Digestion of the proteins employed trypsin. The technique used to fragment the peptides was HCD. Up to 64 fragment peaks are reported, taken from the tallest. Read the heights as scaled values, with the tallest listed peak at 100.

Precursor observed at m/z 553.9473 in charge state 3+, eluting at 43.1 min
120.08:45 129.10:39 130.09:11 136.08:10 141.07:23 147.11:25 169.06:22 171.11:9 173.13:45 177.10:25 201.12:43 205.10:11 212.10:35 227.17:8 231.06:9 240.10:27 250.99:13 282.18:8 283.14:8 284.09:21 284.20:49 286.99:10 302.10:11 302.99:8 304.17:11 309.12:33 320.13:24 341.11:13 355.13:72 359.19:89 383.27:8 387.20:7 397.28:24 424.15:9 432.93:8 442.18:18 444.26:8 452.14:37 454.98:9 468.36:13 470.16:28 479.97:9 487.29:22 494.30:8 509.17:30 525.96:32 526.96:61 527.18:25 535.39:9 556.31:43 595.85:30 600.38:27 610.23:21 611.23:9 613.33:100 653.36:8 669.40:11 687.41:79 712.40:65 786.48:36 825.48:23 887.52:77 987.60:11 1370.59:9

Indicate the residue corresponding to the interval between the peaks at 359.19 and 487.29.
The match is lysine (K): gap 128.10, residue mass 128.09.

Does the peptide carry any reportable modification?
Yes, this peptide has cyclisation to pyroglutamate on the N-terminus.

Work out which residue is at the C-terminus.
That is lysine (K).

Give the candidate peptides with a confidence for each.
[Gln->pyro-Glu]-QGADDGFVTVSLKPDK, high, 99%

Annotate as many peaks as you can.
359.19 [y3] | 687.41 [y6] | 887.52 [y8] | 355.13 [b4] | 120.08 [Imm-F] | 173.13 [int. VT-28] | 201.12 [int. VT] | 129.10 [y1-18] | 452.14 [b5-18] | 786.48 [y7] | 212.10 [a3] | 509.17 [b6-18] | 595.85 [y11^2] | 470.16 [b5] | 240.10 [b3] | 600.38 [y5] | 177.10 [int. GF-28] | 527.18 [b6] | 147.11 [y1] | 320.13 [int. DGF] | 141.07 [a2] | 487.29 [y4] | 169.06 [b2] | 302.10 [int. ADD] | 130.09 [y1-17] | 304.17 [int. GFV] | 205.10 [int. GF] | 669.40 [y6-18] | 231.06 [int. DD] | 444.26 [y8^2] | 653.36 [y12^2]

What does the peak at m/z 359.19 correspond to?
Ion y3 is the peak at m/z 359.19: the last 3 residues (PDK), charge 1+.

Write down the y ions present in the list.
y1, y3, y4, y5, y6, y7, y8, y11 and y12.

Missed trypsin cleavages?
No.

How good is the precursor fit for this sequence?
Calculation gives m/z 553.9457, hence an error of +3.0 ppm.